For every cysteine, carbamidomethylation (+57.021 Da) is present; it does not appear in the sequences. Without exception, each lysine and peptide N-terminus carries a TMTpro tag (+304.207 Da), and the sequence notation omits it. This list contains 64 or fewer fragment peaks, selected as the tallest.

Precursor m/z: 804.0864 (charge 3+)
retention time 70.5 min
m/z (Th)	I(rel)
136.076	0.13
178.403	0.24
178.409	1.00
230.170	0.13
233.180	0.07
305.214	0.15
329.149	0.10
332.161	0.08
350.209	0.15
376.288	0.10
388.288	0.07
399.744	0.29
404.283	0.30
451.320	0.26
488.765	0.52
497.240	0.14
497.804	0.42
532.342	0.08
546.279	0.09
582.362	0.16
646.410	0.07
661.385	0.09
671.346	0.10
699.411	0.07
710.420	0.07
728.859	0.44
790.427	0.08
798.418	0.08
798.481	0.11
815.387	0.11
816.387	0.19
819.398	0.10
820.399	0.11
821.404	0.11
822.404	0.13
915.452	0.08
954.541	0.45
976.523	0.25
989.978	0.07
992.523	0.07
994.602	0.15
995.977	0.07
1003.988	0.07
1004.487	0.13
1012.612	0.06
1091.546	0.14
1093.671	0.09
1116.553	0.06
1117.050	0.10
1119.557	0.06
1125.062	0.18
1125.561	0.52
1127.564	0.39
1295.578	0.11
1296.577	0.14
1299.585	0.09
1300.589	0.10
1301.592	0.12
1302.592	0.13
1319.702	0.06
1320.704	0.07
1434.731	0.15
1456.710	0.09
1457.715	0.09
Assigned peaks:
y1 451.320
y2 582.362
y3 710.420
y5 954.541
y6 1091.546
y6^2 546.279
y14^2 1003.988
b1 404.283
b2 532.342
b3 661.385
b4 790.427
b6 992.523
b9 1319.702
b10 1456.710
a1 376.288
precursor-17^3 798.418
whole tag 305.214
y14^2 13C 1004.487
b9 13C 1320.704
b10 13C 1457.715
Top hit: VQEETTLVDDPFQMK with a sodium ion in place of a proton (+21.982 Da); the site is not settled
Certainty: probable
Species: Homo sapiens
Precursor neutral mass: 2409.237 Da

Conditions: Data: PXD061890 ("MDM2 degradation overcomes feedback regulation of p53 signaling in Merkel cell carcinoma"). The analysed material came from Homo sapiens. The digestion used trypsin. Fragmentation: HCD; instrument: Orbitrap Fusion Lumos.